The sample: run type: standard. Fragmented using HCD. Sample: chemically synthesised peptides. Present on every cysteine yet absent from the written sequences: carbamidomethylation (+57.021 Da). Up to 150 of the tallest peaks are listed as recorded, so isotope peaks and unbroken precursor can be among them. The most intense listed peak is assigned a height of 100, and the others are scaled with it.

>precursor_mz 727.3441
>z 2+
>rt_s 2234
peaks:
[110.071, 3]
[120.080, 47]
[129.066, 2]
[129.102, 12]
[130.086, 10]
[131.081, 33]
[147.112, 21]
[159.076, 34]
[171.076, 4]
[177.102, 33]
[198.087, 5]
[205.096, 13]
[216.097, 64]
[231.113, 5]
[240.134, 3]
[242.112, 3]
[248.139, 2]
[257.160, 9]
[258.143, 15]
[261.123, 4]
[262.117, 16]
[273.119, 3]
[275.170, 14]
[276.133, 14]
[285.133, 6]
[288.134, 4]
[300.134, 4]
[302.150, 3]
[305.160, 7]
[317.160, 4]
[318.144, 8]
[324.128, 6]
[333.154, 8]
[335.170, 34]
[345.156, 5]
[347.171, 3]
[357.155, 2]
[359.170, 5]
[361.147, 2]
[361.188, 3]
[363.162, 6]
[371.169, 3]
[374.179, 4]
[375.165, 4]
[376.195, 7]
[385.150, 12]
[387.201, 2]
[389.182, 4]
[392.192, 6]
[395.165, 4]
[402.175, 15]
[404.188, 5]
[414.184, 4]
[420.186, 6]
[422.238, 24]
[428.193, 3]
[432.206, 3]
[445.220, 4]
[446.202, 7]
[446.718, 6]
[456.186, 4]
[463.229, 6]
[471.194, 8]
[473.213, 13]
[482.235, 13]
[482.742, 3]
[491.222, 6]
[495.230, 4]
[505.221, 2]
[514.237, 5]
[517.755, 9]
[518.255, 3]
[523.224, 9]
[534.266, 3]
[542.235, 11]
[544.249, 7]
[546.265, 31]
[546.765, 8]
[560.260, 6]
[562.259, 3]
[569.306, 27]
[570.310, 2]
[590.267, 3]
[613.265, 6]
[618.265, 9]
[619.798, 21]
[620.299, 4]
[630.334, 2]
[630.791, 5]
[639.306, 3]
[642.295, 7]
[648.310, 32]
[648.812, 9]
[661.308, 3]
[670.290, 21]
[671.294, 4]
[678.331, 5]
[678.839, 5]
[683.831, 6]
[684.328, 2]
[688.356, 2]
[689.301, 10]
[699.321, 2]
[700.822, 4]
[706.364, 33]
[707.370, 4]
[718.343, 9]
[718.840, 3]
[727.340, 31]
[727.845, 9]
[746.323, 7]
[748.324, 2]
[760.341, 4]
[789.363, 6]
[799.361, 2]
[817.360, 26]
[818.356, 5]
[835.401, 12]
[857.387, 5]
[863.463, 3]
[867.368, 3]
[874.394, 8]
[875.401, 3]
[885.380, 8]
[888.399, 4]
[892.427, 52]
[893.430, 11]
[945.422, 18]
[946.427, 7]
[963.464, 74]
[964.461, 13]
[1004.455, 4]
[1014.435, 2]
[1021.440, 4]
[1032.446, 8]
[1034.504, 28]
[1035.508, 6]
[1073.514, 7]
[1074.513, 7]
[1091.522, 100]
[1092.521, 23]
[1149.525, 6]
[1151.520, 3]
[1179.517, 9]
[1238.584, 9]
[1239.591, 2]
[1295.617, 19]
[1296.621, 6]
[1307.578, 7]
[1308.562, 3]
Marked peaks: 110.07 = imm H | 120.08 = imm F | 129.07 = int(AG) | 129.10 = y1-H2O | 130.09 = y1-NH3 | 131.08 = a2 | 147.11 = y1 | 159.08 = b2 | 177.10 = int(GF-CO) | 198.09 = b3-H2O | 205.10 = int(GF) | 216.10 = b3 | 248.14 = int(FQ-CO) | 257.16 = y2-H2O | 258.14 = y2-NH3 | 262.12 = int(GFG) | 275.17 = y2 | 276.13 = int(FQ) | 285.13 = int(HF) | 324.13 = int(GEH) | 333.15 = int(AGFG) | 335.17 = a4 | 345.16 = b4-H2O | 347.17 = int(FGAA) | 363.16 = b4 | 392.19 = a5 | 395.17 = int(AGEH) | 402.18 = b5-H2O | 420.19 = b5 | 422.24 = y3 | 446.72 = y7(2+) | 463.23 = a6 | 471.19 = int(GEHF) | 473.21 = b6-H2O | 482.24 = y8(2+) | 491.22 = b6 | 517.76 = y9(2+) | 518.26 = y9(2+) isotope | 534.27 = a7 | 544.25 = b7-H2O | 546.27 = y10(2+) | 546.77 = y10(2+) isotope | 560.26 = int(HFFQ) | 562.26 = b7 | 569.31 = y4 | 570.31 = y4 isotope | 590.27 = b12(2+) | 619.80 = y11(2+) | 620.30 = y11(2+) isotope | 639.31 = y12-H2O(2+) | 648.31 = y12(2+) | 648.81 = y12(2+) isotope | 683.83 = y13(2+) | 684.33 = y13(2+) isotope | 706.36 = y5 | 707.37 = y5 isotope | 718.34 = prec-H2O(2+) | 718.84 = prec-H2O(2+) isotope | 727.34 = prec(2+) | 727.85 = prec(2+) isotope | 748.32 = b9 | 835.40 = y6 | 857.39 = a10 | 867.37 = b10-H2O | 885.38 = b10 | 892.43 = y7 | 893.43 = y7 isotope | 963.46 = y8 | 964.46 = y8 isotope | 1004.46 = a11 | 1014.44 = b11-H2O | 1032.45 = b11 | 1034.50 = y9 | 1035.51 = y9 isotope | 1073.51 = y10-H2O | 1074.51 = y10-H2O isotope | 1091.52 = y10 | 1092.52 = y10 isotope | 1151.52 = a12 | 1179.52 = b12 | 1238.58 = y11 | 1239.59 = y11 isotope | 1295.62 = y12 | 1296.62 = y12 isotope | 1307.58 = b13
Candidate sequences: {"SAGFGAAGEHFFQK": "high"}
Modifications: none
Chemical formula: C67H92N18O19
Theoretical neutral mass: 1452.6786 Da
Share of listed intensity explained: 77%
Neutral mass: 1452.674 Da